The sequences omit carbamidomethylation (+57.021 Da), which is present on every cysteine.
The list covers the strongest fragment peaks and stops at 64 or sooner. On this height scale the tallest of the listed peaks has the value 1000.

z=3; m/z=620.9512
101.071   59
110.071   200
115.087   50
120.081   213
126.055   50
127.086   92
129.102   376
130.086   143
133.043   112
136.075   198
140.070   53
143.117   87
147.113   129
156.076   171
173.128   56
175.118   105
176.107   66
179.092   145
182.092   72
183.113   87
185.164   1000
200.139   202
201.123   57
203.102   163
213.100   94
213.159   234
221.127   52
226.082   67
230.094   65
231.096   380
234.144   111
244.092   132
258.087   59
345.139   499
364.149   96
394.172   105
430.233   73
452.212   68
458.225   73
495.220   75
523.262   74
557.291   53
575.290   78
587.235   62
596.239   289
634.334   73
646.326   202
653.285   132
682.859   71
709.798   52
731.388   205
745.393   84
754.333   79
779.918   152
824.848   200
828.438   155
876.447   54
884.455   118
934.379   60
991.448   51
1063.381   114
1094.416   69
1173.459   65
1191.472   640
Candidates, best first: unknown
Precursor neutral mass: 1859.832 Da

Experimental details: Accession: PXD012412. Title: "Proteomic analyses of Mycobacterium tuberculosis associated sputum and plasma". Species listed for the study: Mycobacterium tuberculosis and Homo sapiens. Recorded for this sample: extract: FASP tryptic digest. The proteins had been digested by trypsin. Fragment spectra were generated by HCD and measured on Q Exactive.